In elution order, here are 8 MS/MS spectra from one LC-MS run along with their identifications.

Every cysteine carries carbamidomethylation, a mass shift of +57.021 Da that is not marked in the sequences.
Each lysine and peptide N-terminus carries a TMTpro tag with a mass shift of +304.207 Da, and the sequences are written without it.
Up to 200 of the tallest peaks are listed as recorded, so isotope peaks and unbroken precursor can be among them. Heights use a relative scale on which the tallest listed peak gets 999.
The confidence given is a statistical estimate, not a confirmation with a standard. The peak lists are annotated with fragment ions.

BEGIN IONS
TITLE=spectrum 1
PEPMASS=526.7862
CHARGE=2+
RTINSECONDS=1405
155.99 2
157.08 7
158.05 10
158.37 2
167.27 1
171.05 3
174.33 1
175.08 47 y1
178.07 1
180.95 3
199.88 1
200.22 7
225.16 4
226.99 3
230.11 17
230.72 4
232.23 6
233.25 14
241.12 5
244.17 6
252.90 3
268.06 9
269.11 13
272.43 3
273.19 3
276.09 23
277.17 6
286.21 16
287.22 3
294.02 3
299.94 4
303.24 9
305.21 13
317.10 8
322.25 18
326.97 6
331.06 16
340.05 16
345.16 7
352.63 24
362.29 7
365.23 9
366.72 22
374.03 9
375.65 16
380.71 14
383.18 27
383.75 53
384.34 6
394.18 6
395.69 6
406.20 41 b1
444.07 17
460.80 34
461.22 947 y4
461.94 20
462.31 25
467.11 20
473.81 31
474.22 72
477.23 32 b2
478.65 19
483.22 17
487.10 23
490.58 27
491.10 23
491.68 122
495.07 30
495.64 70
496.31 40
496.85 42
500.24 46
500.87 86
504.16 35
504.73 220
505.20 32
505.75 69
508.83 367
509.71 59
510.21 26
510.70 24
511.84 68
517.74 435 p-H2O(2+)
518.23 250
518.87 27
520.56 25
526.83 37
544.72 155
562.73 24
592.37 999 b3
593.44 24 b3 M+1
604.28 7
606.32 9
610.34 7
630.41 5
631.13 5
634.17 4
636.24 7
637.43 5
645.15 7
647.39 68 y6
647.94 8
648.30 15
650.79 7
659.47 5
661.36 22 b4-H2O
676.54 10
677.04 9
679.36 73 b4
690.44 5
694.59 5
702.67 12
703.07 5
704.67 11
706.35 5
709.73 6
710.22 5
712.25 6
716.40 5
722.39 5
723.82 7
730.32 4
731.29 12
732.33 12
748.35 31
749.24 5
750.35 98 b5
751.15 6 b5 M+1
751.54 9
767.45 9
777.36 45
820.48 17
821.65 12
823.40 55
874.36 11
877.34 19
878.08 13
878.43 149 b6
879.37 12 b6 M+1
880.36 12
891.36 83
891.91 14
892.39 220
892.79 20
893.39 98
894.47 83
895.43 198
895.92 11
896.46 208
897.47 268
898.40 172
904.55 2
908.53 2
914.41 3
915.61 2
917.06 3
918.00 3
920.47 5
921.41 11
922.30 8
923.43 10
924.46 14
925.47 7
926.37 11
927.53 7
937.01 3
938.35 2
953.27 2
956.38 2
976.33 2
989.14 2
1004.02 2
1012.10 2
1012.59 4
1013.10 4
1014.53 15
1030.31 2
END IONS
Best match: TADSAQR
Estimated confidence: 99%
Runners-up: none close
PTMs: only the fixed ones
Calculated monoisotopic mass: 1051.5583 Da
Mass error: -0.4 ppm
Explained intensity: 39%
Bond coverage: 6 of 6
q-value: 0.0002
Protein: Zinc finger CGNR domain-containing protein (KY5_5398c, A0A291QFX3)
Location: 196-202

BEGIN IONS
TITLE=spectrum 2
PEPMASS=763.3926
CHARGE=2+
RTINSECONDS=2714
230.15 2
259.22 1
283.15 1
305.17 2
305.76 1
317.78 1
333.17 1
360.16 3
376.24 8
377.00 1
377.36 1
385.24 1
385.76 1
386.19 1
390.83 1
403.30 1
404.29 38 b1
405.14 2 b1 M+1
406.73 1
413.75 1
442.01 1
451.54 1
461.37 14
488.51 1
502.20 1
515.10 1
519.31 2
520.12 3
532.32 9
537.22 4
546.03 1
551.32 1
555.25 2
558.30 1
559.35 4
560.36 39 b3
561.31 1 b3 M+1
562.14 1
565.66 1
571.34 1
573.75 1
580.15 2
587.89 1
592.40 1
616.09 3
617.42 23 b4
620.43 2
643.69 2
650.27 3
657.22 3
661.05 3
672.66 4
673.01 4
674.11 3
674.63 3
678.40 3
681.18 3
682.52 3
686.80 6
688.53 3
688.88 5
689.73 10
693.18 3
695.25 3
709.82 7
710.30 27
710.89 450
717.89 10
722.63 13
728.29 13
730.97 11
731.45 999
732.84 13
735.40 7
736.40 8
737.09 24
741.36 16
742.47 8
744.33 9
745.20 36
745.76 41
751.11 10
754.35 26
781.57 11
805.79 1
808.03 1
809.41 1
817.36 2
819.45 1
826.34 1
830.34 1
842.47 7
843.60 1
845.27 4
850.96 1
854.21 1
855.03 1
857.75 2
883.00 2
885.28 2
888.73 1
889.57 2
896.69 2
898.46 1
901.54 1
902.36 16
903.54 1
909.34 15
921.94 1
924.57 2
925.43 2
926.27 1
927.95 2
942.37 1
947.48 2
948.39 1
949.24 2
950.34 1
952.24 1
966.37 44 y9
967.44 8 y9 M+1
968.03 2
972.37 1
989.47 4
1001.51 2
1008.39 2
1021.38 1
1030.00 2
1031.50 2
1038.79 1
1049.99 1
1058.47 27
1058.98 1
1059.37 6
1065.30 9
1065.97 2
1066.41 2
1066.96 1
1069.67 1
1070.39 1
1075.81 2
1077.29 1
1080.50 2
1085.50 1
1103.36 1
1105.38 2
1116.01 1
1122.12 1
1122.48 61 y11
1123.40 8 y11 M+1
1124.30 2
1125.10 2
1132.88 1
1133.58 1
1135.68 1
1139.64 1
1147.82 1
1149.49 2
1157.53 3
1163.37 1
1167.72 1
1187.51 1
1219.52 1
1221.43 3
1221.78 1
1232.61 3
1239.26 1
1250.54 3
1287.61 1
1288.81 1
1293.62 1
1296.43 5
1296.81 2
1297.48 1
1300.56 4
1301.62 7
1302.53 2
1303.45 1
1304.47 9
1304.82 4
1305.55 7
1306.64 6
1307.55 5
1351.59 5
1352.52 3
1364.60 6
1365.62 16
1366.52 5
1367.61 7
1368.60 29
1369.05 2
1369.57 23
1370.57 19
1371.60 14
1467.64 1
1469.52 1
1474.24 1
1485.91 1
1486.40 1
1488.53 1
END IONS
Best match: VGVGPGAM(ox)CTTR
Estimated confidence: 90%
Runners-up: none close
PTMs: oxidation on M8
Calculated monoisotopic mass: 1524.7713 Da
Mass error: -0.4 ppm
Explained intensity: 9%
Bond coverage: 3 of 11
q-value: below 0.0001
Protein: GMP reductase (guaB1, A0ABY3WRM5)
Location: 295-306

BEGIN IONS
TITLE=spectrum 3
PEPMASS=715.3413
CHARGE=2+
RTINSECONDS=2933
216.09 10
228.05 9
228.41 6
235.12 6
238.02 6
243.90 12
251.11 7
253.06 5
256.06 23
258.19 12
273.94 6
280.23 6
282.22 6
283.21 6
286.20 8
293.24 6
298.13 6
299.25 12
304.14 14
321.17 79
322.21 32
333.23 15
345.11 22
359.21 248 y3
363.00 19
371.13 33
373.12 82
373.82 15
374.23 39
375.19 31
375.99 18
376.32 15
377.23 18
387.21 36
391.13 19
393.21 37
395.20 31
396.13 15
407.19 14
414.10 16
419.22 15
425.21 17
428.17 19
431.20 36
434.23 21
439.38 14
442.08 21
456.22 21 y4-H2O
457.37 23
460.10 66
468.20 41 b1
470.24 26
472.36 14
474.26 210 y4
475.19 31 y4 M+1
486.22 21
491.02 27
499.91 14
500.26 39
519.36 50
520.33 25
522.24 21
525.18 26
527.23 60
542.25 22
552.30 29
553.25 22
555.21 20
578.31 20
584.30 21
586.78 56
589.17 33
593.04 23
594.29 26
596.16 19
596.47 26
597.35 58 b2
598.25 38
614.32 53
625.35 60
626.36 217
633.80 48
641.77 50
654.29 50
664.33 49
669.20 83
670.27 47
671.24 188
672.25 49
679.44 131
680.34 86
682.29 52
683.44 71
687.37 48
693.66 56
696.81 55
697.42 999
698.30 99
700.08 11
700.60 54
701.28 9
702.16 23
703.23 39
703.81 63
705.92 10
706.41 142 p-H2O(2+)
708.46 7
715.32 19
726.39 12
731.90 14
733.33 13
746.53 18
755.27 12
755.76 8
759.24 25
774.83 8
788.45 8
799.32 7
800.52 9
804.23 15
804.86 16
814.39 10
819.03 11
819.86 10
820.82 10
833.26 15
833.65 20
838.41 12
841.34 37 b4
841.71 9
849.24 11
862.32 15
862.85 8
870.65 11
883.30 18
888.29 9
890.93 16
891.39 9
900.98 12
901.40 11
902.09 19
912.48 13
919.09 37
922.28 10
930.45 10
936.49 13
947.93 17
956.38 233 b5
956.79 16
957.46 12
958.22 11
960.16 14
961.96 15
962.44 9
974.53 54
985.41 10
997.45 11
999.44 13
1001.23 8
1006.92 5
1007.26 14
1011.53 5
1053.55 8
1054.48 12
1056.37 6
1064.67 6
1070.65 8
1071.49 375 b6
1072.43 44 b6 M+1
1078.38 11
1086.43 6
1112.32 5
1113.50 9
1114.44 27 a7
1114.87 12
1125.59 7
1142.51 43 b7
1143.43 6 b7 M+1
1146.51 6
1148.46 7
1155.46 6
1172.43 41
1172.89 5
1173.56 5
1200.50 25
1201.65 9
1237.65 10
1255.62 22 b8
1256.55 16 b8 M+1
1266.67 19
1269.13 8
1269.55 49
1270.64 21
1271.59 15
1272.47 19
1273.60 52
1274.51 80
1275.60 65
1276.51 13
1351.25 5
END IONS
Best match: YEDEDDALR
Estimated confidence: 99%
Runners-up: none close
PTMs: only the fixed ones
Calculated monoisotopic mass: 1428.6693 Da
Mass error: -0.9 ppm
Explained intensity: 22%
Bond coverage: 7 of 8
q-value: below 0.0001

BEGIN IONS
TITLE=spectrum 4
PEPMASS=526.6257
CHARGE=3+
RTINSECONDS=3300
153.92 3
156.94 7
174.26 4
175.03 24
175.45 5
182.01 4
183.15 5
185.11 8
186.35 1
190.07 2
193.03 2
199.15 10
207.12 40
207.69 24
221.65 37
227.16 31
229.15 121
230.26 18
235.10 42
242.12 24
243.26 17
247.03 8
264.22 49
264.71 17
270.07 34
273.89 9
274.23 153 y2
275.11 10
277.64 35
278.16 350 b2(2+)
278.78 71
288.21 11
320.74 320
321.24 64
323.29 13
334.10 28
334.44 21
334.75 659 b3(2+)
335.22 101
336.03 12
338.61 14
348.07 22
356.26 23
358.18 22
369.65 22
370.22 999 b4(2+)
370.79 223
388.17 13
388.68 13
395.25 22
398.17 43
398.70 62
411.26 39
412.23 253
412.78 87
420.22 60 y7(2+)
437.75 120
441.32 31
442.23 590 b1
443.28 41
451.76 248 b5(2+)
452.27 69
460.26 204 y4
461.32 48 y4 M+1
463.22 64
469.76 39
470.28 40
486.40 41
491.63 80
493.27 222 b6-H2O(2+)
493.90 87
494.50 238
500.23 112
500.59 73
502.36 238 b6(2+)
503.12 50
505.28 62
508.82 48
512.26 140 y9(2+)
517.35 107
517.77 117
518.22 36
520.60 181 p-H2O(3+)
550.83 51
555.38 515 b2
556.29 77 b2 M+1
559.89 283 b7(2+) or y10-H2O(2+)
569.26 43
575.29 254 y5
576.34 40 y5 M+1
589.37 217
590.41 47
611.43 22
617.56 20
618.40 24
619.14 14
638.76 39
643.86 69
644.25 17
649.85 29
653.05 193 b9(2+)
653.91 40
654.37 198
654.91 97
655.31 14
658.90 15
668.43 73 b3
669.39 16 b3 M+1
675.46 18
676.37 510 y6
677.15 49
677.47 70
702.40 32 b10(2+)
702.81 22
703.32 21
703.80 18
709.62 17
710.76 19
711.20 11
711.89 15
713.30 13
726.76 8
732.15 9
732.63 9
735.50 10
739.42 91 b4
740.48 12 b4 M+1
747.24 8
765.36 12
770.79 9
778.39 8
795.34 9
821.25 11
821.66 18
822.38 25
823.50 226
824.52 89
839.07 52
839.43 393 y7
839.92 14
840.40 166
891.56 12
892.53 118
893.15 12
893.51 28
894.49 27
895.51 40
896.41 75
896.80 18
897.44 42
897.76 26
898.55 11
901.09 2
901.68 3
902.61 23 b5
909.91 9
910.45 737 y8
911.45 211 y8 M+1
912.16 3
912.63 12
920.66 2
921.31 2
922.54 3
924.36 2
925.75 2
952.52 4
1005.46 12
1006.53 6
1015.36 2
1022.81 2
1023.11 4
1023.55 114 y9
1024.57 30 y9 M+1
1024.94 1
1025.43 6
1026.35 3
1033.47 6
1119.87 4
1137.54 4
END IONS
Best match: HIIAYTDGEVR
Estimated confidence: 99%
Runners-up: none close
PTMs: only the fixed ones
Calculated monoisotopic mass: 1576.8534 Da
Mass error: +1.2 ppm
Explained intensity: 56%
Bond coverage: 9 of 10
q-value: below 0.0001
Protein: NUDIX hydrolase (KY5_3965c, A0A291QBZ0)
Location: 87-97

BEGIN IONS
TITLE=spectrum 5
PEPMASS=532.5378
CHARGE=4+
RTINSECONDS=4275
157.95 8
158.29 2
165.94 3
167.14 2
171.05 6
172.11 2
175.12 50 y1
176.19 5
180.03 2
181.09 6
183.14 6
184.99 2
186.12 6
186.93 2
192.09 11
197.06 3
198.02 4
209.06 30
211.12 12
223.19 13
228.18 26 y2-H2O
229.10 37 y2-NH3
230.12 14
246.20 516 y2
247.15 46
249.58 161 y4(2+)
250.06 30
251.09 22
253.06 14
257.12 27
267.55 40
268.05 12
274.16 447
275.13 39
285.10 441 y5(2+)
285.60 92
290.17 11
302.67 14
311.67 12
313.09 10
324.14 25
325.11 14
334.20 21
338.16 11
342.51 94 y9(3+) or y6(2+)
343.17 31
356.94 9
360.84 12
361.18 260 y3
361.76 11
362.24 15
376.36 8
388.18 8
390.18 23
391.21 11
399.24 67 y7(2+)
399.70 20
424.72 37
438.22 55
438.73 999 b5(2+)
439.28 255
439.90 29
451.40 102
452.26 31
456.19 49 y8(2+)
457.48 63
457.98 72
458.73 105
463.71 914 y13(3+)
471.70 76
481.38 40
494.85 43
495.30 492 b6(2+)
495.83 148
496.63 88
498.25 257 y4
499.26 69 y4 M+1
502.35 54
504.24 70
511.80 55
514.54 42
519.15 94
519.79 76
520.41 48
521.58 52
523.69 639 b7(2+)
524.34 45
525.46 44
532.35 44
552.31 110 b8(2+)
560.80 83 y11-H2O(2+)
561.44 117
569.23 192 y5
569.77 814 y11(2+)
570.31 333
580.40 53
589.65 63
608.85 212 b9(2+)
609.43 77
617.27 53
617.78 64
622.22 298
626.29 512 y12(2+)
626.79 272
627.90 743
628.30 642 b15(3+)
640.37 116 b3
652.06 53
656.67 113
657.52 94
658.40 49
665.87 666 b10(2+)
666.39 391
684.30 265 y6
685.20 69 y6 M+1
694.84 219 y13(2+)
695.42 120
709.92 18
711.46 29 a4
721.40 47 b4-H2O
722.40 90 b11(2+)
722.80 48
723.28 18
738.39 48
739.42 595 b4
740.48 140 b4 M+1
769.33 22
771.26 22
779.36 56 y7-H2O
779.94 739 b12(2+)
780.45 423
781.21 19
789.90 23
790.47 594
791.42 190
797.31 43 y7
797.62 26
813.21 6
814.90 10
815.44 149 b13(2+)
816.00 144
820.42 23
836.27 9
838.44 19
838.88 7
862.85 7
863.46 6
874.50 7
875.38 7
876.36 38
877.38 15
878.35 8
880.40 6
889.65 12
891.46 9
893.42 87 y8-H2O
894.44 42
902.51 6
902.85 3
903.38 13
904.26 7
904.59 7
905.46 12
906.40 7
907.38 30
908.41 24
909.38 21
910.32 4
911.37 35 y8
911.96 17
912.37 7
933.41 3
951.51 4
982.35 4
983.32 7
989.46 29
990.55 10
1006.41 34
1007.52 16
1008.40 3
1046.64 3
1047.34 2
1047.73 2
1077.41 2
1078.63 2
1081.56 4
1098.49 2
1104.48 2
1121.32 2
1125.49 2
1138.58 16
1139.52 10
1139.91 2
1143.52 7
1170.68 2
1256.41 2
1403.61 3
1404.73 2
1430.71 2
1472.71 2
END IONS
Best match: FSTVHLGGLNLDAHDAR
Estimated confidence: 99%
Runners-up: none close
PTMs: only the fixed ones
Calculated monoisotopic mass: 2126.1193 Da
Mass error: +1.3 ppm
Explained intensity: 58%
Bond coverage: 14 of 16
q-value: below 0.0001
Protein: Glutamine--fructose-6-phosphate aminotransferase [isomerizing] (glmS, A0A291Q8U9)
Location: 276-292

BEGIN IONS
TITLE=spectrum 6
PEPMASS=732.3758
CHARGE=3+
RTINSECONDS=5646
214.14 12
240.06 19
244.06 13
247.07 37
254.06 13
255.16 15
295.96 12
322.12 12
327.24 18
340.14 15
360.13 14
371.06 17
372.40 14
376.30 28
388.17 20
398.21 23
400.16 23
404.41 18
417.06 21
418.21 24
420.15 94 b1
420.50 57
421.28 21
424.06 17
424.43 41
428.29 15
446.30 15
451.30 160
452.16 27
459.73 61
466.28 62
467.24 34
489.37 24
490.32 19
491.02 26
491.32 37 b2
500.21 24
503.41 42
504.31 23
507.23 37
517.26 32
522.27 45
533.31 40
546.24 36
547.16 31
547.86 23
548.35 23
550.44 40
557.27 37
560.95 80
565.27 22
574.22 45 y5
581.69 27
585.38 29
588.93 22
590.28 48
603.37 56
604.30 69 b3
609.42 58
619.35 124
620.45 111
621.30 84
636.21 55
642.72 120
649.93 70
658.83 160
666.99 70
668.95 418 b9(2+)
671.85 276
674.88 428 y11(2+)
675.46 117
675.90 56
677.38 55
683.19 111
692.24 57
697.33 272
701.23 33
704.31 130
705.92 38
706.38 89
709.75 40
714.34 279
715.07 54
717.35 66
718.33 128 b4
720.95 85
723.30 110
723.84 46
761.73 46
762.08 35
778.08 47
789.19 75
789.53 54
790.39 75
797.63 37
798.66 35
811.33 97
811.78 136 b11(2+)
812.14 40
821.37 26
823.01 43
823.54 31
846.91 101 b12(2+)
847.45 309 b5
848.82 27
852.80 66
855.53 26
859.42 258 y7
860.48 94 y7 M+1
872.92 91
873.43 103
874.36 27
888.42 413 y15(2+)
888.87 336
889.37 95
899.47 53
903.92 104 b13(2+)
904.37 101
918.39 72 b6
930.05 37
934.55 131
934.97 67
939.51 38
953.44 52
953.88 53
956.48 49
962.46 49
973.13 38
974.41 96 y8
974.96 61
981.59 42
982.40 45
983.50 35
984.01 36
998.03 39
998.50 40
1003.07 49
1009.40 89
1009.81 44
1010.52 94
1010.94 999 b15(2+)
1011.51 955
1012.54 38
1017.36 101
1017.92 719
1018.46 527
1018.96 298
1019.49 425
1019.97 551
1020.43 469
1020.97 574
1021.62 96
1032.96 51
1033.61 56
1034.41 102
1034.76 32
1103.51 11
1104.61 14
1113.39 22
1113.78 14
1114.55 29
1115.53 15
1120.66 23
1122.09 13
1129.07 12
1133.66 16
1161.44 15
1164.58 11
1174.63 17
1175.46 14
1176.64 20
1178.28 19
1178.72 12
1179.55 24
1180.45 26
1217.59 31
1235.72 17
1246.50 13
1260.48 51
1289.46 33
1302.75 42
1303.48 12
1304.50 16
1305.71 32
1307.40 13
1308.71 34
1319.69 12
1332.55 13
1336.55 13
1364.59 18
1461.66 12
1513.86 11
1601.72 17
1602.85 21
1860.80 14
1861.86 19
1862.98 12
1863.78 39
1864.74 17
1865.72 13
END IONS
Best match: DAINEAFRDWVANVDR
Estimated confidence: 99%
Runners-up: none close
PTMs: only the fixed ones
Calculated monoisotopic mass: 2194.1092 Da
Mass error: -1.6 ppm
Explained intensity: 23%
Bond coverage: 12 of 15
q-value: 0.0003
Protein: Tryptophan synthase beta chain (trpB, A0A291Q5L2)
Location: 181-196

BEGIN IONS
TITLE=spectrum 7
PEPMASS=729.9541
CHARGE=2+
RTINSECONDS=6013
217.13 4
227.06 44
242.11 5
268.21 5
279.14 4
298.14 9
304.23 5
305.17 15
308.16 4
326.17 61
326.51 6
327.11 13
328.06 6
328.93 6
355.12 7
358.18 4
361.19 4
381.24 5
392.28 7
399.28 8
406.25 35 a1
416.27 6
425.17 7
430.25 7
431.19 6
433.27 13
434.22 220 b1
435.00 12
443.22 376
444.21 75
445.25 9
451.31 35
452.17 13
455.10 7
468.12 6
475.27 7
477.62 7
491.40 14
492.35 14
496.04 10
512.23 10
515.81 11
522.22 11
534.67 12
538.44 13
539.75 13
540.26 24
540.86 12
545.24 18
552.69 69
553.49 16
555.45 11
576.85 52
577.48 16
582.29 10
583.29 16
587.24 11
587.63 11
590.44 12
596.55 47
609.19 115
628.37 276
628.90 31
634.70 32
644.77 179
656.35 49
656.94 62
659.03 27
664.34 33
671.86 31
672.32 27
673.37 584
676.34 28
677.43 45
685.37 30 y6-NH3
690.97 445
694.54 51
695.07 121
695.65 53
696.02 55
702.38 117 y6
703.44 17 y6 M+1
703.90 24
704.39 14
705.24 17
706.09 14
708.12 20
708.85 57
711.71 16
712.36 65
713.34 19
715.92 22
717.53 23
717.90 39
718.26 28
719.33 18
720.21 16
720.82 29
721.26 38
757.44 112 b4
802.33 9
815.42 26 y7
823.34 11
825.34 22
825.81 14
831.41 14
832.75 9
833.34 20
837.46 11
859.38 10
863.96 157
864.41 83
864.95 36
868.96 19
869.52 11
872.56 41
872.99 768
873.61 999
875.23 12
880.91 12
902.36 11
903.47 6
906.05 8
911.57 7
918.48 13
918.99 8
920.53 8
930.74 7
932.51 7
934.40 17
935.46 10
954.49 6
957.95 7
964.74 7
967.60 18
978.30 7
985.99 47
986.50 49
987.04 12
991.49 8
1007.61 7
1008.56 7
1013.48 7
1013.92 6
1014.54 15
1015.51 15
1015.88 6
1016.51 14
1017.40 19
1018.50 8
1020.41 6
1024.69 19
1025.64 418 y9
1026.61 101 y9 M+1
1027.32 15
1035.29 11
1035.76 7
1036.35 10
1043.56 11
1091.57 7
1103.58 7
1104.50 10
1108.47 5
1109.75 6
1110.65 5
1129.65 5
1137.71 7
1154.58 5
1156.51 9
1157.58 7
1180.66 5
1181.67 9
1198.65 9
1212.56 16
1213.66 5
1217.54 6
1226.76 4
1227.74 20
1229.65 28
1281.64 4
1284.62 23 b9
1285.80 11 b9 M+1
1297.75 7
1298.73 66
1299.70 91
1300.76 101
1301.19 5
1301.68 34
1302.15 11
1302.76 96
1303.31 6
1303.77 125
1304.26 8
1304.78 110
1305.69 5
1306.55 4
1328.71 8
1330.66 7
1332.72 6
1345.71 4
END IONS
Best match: EPLIPLGLFR
Estimated confidence: 90%
Runners-up: none close
PTMs: only the fixed ones
Calculated monoisotopic mass: 1457.8931 Da
Mass error: +0.4 ppm
Explained intensity: 13%
Bond coverage: 4 of 9
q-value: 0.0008
Protein: LrgA-associated membrane protein LrgB (KY5_2451c, A0A291Q6Y1)
Location: 275-284

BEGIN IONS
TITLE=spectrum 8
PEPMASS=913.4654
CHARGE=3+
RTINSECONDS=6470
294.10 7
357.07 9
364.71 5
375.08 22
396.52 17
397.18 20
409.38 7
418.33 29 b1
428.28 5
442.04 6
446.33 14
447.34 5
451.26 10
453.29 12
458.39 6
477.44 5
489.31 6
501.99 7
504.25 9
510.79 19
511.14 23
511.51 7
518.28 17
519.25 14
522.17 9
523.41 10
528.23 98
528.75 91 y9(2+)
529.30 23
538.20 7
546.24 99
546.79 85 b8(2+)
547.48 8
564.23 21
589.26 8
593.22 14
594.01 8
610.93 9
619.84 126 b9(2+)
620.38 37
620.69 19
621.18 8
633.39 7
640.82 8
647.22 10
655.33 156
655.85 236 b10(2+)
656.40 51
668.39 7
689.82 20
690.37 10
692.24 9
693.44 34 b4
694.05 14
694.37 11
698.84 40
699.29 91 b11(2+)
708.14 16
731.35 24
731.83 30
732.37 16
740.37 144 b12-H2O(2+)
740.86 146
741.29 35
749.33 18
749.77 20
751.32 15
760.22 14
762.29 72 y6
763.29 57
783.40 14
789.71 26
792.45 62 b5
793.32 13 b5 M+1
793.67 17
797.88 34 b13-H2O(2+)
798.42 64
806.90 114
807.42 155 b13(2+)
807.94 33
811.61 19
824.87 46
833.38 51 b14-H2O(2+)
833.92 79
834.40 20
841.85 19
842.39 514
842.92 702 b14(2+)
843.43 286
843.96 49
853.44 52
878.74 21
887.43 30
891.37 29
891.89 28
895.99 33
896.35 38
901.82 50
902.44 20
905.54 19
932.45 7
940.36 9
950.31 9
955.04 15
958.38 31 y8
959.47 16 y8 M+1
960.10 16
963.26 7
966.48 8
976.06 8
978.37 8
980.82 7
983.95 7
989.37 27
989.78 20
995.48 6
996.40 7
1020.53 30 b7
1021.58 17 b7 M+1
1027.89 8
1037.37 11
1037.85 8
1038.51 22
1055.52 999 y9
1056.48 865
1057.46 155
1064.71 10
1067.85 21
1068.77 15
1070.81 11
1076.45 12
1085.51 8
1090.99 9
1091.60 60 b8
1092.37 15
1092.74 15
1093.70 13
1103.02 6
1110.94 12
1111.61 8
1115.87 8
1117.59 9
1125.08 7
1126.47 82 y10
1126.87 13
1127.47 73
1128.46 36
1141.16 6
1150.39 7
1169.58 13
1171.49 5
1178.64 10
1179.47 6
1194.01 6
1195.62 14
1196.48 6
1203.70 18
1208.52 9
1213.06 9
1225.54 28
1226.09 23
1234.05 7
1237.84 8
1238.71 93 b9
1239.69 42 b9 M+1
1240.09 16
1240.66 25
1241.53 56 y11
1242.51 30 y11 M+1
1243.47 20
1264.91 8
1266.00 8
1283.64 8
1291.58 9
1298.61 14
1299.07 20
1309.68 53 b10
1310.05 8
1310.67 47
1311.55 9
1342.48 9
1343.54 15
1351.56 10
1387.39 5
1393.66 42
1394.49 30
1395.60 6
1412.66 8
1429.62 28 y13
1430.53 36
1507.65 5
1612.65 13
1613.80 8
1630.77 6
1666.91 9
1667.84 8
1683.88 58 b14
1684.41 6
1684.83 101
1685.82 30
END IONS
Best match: LAGFVLDAFASTDAPPVDEDLDR
Estimated confidence: 99%
Runners-up: none close
PTMs: only the fixed ones
Calculated monoisotopic mass: 2737.3771 Da
Mass error: -1.0 ppm
Explained intensity: 40%
Bond coverage: 13 of 22
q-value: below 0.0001

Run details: Source organism: Streptomyces formicae. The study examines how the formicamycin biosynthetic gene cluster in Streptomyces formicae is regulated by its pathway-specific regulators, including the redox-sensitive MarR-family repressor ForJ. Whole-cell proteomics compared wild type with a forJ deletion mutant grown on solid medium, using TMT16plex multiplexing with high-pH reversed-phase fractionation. Proteolysis was carried out with trypsin. Instrument and fragmentation method: Orbitrap Eclipse, CID. Fragments were measured at unit resolution, so match them within 0.5 m/z.